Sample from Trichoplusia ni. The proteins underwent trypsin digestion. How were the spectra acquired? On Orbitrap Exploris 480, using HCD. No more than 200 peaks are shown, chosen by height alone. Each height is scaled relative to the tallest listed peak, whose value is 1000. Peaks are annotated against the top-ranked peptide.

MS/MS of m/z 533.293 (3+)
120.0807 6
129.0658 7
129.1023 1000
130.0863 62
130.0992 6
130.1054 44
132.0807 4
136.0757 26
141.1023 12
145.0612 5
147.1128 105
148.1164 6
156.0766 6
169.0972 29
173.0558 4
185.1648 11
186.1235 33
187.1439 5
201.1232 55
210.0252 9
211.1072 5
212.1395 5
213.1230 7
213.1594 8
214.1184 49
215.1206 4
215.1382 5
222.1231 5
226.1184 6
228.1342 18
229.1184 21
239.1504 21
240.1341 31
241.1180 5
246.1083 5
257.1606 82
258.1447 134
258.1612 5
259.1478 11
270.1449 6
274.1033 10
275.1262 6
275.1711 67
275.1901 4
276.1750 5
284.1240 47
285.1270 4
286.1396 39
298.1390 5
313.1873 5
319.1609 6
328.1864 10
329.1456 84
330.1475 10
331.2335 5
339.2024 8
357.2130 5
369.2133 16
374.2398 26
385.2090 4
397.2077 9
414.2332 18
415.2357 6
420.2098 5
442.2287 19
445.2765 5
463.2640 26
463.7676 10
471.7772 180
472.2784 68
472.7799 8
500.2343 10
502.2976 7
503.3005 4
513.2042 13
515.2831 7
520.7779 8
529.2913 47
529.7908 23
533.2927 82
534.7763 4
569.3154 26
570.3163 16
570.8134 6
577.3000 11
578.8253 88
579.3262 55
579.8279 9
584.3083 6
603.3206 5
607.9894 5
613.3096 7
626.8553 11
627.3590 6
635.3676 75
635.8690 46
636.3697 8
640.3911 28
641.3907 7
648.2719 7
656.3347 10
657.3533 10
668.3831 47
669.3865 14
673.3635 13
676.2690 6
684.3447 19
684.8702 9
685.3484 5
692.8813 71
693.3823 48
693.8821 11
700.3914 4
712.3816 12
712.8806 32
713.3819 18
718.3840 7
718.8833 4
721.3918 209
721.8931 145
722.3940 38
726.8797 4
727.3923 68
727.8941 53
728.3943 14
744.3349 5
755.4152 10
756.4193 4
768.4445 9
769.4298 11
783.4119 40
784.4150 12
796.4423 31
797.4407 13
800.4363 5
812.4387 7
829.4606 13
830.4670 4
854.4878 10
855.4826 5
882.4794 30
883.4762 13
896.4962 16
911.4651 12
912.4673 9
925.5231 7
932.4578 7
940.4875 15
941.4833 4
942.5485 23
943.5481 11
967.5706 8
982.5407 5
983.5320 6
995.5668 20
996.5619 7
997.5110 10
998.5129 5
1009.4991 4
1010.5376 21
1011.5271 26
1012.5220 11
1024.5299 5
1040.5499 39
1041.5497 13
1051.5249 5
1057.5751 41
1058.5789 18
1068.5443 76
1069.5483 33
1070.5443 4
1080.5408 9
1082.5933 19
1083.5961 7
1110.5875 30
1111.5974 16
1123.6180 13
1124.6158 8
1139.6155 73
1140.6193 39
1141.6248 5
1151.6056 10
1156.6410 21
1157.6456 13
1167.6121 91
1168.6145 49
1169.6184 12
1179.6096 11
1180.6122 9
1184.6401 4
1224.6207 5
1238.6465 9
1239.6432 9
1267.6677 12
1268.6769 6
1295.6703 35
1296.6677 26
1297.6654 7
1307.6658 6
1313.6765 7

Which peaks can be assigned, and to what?
147.1128: y1+ | 275.1711: y2+ | 374.2398: y3+ | 445.2765: y4+ | 502.2976: y5+ | 673.3635: y7+ | 829.4606: y8+ | 942.5485: y9+ | 471.7772: y9++ | 1057.5751: y10+ | 529.2913: y10++ | 1156.6410: y11+ | 578.8253: y11++ | 635.3676: y12++ | 692.8813: y13++ | 721.3918: y14++ | 214.1184: b2+ | 329.1456: b3+ | 442.2287: b4+ | 982.5407: b9+ | 577.3000: b11++ | 130.0863: y1-NH3+ | 257.1606: y2-H2O+ | 258.1447: y2-NH3+ | 357.2130: y3-NH3+ | 812.4387: y8-NH3+ | 1040.5499: y10-NH3+ | 520.7779: y10-NH3++ | 1139.6155: y11-NH3+ | 626.8553: y12-NH3++ | 712.3816: y14-H2O++ | 712.8806: y14-NH3++ | 129.1023: a1+ | 186.1235: a2+ | 414.2332: a4+ | 533.2927: precursor+++ | 129.0658: int. GA | 145.0612: int. GD-CO | 173.0558: int. GD | 185.1648: int. IV-CO | 201.1232: int. DI-CO | 213.1594: int. IV | 228.1342: int. VQ | 229.1184: int. DI | 286.1396: int. GDI | 328.1864: int. DIV | 385.2090: int. GDIV | 130.1054: a1+ isotope | 148.1164: y1+ isotope | 215.1206: b2+ isotope | 258.1612: y2-H2O+ isotope | 259.1478: y2-NH3+ isotope | 276.1750: y2+ isotope | 330.1475: b3+ isotope | 415.2357: a4+ isotope | 472.2784: y9++ isotope | 472.7799: y9++ 2nd isotope | 503.3005: y5+ isotope | 529.7908: y10++ isotope | 579.3262: y11++ isotope | 579.8279: y11++ 2nd isotope | 627.3590: y12-NH3++ isotope | 635.8690: y12++ isotope | 636.3697: y12++ 2nd isotope | 693.3823: y13++ isotope | 693.8821: y13++ 2nd isotope | 713.3819: y14-NH3++ isotope | 721.8931: y14++ isotope | 722.3940: y14++ 2nd isotope | 830.4670: y8+ isotope | 943.5481: y9+ isotope | 1041.5497: y10-NH3+ isotope | 1058.5789: y10+ isotope | 1140.6193: y11-NH3+ isotope | 1141.6248: y11-NH3+ 2nd isotope | 1157.6456: y11+ isotope

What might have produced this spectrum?
(cam)-VGDIVDIRGNGAVQK, probability 85%; else something else, probability 15%

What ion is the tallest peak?
m/z 129.1023: a1+, the first residue (V), charge 1+, minus CO.

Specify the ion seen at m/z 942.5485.
m/z 942.5485 corresponds to y9+, i.e. the last 9 residues (IRGNGAVQK), charge 1+.

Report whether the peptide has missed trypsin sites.
1 (after R8).

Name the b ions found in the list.
b2, b3, b4, b9 and b11.